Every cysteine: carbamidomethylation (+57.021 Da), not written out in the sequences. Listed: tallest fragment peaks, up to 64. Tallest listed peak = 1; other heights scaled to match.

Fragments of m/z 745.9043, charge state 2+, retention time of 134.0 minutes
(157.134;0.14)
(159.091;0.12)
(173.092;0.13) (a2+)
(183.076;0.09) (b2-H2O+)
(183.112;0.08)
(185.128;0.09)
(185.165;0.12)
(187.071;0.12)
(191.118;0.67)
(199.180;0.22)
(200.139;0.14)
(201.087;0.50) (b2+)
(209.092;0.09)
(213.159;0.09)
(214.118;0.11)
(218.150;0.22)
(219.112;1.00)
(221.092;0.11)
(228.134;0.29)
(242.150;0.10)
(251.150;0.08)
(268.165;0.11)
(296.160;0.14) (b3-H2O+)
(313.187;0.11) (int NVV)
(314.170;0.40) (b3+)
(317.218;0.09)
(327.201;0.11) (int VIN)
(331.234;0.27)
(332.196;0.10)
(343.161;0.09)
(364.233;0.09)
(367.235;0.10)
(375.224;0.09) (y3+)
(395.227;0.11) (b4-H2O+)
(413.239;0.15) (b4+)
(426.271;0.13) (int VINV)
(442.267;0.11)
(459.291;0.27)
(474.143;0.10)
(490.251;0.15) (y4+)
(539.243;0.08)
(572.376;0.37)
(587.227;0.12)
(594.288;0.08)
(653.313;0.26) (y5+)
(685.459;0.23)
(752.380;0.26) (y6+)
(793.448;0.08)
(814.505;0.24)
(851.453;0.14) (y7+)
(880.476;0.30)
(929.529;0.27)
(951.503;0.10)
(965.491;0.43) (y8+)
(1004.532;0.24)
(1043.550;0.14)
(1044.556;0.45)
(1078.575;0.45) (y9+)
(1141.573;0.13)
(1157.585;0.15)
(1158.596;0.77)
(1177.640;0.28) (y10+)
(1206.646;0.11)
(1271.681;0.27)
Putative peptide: EAIVINVVYDIDK
Confidence: 0.90
Formula: C68H111N15O22
Calculated mass: 1489.8028 Da
Error: -5.9 ppm
Bonds covered: 9 of 12
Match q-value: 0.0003
Protein match: Flavocytochrome C sulfide dehydrogenase (dhsU, O66598)
Measured neutral mass: 1489.794 Da
Residues whose order the peaks leave open: E1-A2, I11-K13
Another precursor seems to contribute: FALNDDEILQLAK [z=2] - 218.150 y2+, 219.112 b2+, 331.234 y3+, 332.196 b3+, 459.291 y4+, 572.376 y5+, 685.459 y6+, 814.505 y7+, 929.529 y8+, 1044.556 y9+, 1158.596 y10+, 1271.681 y11+

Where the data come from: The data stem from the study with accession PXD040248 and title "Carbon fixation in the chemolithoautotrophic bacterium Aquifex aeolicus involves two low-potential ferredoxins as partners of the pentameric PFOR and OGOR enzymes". organism=Aquifex aeolicus. Conditions of this sample: strain: VF5; material: cells; medium: SME mineral medium with thiosulfate under H2/CO2; time: late exponential phase; extract: total protein extract (5% SDS), S-Trap digestion. For digestion, trypsin was used. The fragmentation method was HCD, and the measurements were made on Q Exactive.